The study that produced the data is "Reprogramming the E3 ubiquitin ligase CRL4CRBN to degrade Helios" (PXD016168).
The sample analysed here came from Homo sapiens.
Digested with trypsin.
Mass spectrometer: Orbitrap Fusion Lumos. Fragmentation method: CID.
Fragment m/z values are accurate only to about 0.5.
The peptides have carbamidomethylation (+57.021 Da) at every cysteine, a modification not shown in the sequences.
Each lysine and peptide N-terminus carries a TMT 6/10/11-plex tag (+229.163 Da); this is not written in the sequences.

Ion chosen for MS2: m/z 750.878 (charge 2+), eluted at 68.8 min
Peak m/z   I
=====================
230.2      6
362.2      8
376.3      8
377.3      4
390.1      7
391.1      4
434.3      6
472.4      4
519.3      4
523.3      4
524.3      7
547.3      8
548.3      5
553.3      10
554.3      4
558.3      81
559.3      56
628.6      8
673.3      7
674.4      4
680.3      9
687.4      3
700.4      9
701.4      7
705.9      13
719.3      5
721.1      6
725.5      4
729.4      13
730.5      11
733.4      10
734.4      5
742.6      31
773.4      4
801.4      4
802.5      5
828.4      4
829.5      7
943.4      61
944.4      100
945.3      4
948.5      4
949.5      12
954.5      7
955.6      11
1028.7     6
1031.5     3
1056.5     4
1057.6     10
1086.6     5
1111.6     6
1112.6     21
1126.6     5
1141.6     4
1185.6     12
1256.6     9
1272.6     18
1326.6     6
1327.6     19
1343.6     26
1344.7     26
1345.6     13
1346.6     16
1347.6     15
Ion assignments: 558.3 -> y5, 673.3 -> y6, 801.4 -> y7, 948.5 -> y8, 1111.6 -> y9, 390.1 -> b1, 553.3 -> b2, 700.4 -> b3, 828.4 -> b4, 943.4 -> b5, 1056.5 -> b6, 1326.6 -> b9, 362.2 -> a1, 554.3 -> b2 iso1, 674.4 -> y6 iso1
Proposed sequence: CYFQDLQAAR 99%
Mods: only the fixed ones | Molecular formula: C63[13C]4H102N17[15N]O19S | Bond coverage: 7 of 9 | Source protein: Rab3 GTPase-activating protein non-catalytic subunit (RAB3GAP2, Q9H2M9) | Protein positions: 9-18 | Taxon: Homo sapiens | Neutral mass: 1499.741 Da | Specificity: one end was not made by the enzyme | Residues whose order the peaks leave open: Q7-A9